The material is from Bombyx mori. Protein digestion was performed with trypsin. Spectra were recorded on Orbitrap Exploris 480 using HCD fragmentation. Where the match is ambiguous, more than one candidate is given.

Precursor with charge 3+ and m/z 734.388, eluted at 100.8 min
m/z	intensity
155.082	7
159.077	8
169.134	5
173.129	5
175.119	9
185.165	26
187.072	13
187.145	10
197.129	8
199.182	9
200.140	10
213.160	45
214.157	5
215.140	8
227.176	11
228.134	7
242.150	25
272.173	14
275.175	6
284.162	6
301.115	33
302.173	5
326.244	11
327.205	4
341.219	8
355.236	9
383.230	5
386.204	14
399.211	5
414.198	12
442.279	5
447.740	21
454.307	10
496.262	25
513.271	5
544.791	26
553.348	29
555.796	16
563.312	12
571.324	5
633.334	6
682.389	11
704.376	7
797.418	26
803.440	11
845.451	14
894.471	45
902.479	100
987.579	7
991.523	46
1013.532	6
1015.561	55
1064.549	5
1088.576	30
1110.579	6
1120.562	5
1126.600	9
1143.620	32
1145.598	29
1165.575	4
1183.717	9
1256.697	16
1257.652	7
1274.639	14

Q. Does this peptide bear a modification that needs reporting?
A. The answer is no.

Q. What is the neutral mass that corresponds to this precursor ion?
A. A neutral mass of 2200.142 Da follows from (m/z − 1.00728) × 3.

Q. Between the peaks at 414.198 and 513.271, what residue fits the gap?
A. The residue matching the gap of 99.073 is valine (V), residue mass 99.068.

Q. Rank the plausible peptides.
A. GENIVSLTIEGPPPPEEGLPR (99%)

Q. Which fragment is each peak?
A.
991.523 y9
894.471 y8
301.115 b3
1088.576 y10
1145.598 y11
544.791 y10^2
797.418 y7
496.262 y9^2
447.740 y8^2
272.173 y2
1274.639 y12
386.204 a4
187.072 b2
414.198 b4
175.119 y1
159.077 a2
284.162 int(SLT-H2O)
571.324 y5
513.271 b5
399.211 y7^2
302.173 int(SLT)
442.279 y4
327.205 int(NIV)
Likely interfering peptide: VLIQLGYEPLAPR [z=2] - b2 213.160, b3 326.244, b4 454.307, y5 553.348, y6 682.389, y7 845.451, y8 902.479, y9 1015.561, y10 1143.620, y11 1256.697